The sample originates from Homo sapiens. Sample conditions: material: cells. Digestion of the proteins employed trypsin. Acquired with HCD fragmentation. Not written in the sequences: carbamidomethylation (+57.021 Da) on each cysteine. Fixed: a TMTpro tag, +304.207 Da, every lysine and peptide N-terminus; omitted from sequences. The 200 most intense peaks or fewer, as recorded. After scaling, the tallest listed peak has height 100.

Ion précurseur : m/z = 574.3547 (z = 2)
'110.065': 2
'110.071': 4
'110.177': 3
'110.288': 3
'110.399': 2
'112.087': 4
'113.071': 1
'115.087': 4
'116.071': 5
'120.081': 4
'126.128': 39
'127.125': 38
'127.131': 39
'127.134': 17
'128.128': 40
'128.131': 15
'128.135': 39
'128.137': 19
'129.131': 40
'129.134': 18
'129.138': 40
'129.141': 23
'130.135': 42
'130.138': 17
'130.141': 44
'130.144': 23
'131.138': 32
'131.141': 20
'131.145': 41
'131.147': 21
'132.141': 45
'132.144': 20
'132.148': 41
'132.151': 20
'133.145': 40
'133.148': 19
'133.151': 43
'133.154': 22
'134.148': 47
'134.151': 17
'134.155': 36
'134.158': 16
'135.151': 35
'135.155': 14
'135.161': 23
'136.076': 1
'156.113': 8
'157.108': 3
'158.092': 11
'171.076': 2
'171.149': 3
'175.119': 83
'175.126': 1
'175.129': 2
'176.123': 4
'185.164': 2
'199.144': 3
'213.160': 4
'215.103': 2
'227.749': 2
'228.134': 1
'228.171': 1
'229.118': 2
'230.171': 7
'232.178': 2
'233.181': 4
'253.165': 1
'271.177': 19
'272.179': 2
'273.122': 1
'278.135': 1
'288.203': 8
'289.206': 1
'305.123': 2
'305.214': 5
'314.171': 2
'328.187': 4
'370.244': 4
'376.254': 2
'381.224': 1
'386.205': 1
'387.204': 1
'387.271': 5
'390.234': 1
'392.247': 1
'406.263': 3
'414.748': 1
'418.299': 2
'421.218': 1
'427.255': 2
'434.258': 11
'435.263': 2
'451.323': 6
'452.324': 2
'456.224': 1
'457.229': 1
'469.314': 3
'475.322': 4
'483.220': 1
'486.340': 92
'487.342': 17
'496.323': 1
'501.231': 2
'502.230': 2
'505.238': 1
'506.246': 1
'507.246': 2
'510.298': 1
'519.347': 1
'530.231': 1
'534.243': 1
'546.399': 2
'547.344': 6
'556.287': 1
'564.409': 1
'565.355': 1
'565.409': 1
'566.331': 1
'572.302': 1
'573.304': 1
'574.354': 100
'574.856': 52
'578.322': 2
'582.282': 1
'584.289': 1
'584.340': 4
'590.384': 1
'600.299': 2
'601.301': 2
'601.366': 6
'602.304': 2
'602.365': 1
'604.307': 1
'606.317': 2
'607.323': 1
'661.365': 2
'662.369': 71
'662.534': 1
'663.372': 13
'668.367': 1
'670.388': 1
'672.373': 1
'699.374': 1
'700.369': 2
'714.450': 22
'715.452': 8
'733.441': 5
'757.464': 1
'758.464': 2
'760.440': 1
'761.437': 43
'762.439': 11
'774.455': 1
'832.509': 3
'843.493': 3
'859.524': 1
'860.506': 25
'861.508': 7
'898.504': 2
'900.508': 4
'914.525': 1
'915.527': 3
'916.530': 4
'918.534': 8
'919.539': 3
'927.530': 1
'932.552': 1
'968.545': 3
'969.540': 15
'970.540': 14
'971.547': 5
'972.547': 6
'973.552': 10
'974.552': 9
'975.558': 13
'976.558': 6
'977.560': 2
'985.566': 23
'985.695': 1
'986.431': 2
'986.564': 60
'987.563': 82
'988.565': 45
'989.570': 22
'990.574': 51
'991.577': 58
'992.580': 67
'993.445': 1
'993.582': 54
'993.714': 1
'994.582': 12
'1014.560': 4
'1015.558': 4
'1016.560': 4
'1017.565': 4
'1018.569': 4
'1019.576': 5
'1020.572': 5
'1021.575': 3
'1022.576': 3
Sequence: ELDVVLR
Confidence: 0.99
Modified residues: only the fixed ones; Formula: C45[13C]7H91N11[15N]2O15; Calculated monoisotopic mass: 1146.6933 Da; Matched intensity: 69%; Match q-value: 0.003; Protein match: Probable tRNA (uracil-O(2)-)-methyltransferase (TRMT44, Q8IYL2); Taxon: Homo sapiens; Neutral mass: 1146.695 Da
Matched peaks:
m/z 112.087: imm. R-NH3
m/z 126.128: tag reporter
m/z 127.125: tag reporter
m/z 127.131: tag reporter
m/z 127.134: tag reporter
m/z 128.128: tag reporter
m/z 128.131: tag reporter
m/z 128.135: tag reporter
m/z 128.137: tag reporter
m/z 129.131: tag reporter
m/z 129.134: tag reporter
m/z 129.138: tag reporter
m/z 129.141: tag reporter
m/z 130.135: tag reporter
m/z 130.138: tag reporter
m/z 130.141: tag reporter
m/z 130.144: tag reporter
m/z 131.138: tag reporter
m/z 131.141: tag reporter
m/z 131.145: tag reporter
m/z 131.147: tag reporter
m/z 132.141: tag reporter
m/z 132.144: tag reporter
m/z 132.148: tag reporter
m/z 132.151: tag reporter
m/z 133.145: tag reporter
m/z 133.148: tag reporter
m/z 133.151: tag reporter
m/z 133.154: tag reporter
m/z 134.148: tag reporter
m/z 134.151: tag reporter
m/z 134.155: tag reporter
m/z 134.158: tag reporter
m/z 135.151: tag reporter
m/z 135.155: tag reporter
m/z 135.161: tag reporter
m/z 157.108: y1-H2O+
m/z 158.092: y1-NH3+
m/z 171.149: int(VV-CO)
m/z 175.119: y1+
m/z 176.123: y1+ 13C
m/z 185.164: int(VL-CO)
m/z 199.144: int(VV)
m/z 213.160: int(VL)
m/z 215.103: int(DV)
m/z 229.118: int(LD)
m/z 271.177: y2-NH3+
m/z 272.179: y2-NH3+ 13C
m/z 288.203: y2+
m/z 289.206: y2+ 13C
m/z 305.214: whole tag
m/z 314.171: int(DVV)
m/z 328.187: int(LDV)
m/z 370.244: y3-NH3+
m/z 387.271: y3+
m/z 406.263: a1+
m/z 427.255: int(LDVV)
m/z 434.258: b1+
m/z 435.263: b1+ 13C
m/z 469.314: y4-NH3+
m/z 486.340: y4+
m/z 487.342: y4+ 13C
m/z 519.347: a2+
m/z 547.344: b2+
m/z 565.355: p-H2O++
m/z 574.354: p++
m/z 574.856: p++ 13C
m/z 584.340: y5-NH3+
m/z 601.366: y5+
m/z 602.365: y5+ 13C
m/z 662.369: b3+
m/z 663.372: b3+ 13C
m/z 714.450: y6+
m/z 715.452: y6+ 13C
m/z 733.441: a4+
m/z 761.437: b4+
m/z 762.439: b4+ 13C
m/z 832.509: a5+
m/z 860.506: b5+
m/z 861.508: b5+ 13C